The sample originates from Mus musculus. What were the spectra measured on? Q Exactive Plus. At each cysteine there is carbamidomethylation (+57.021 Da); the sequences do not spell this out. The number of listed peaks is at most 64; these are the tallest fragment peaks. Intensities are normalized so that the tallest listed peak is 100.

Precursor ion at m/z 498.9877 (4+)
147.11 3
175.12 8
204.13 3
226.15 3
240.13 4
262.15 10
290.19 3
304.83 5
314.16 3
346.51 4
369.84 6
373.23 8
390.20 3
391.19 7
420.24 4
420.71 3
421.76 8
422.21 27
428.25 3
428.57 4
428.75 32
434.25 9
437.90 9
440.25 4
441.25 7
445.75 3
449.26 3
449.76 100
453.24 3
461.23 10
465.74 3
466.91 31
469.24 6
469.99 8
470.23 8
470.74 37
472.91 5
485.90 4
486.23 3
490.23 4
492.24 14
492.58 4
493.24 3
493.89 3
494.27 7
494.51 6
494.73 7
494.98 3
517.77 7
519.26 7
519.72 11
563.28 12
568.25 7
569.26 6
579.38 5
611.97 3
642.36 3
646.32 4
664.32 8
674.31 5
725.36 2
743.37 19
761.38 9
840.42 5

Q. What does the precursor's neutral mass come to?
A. 1991.922 Da, found by subtracting 1.00728 from the m/z and multiplying the difference by 4.

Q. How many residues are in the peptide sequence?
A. 17 amino acid residues.

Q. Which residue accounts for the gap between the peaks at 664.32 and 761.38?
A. The two peaks differ by 97.06; this matches proline (P), residue mass 97.05.

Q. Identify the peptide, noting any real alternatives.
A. KRKPS[+79.9663]PS[+79.9663]PPPPTATESR
ID confidence: very strong

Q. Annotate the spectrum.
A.
  175.12 y1
  262.15 y2
  391.19 y3
  492.24 y4
  563.28 y5
  664.32 y6
  761.38 y7
  519.72 b8++
  568.25 b9++
  646.32 y6-H2O
  743.37 y7-H2O
  840.42 y8-H2O
  420.71 y8-H2O++
  469.24 y9-H2O++
  517.77 y10-H2O++
  290.19 b5-H3PO4++
  422.21 b7-H3PO4++
  470.74 b8-H3PO4++
  519.26 b9-H3PO4++
  494.73 prec-NH3++++
  493.24 y4 isotope
  494.98 prec-NH3++++ isotope

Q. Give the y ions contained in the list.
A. y1, y2, y3, y4, y5, y6 and y7.

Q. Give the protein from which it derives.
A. SWI/SNF complex subunit SMARCC1 (Smarcc1, P97496), residues 323 to 339.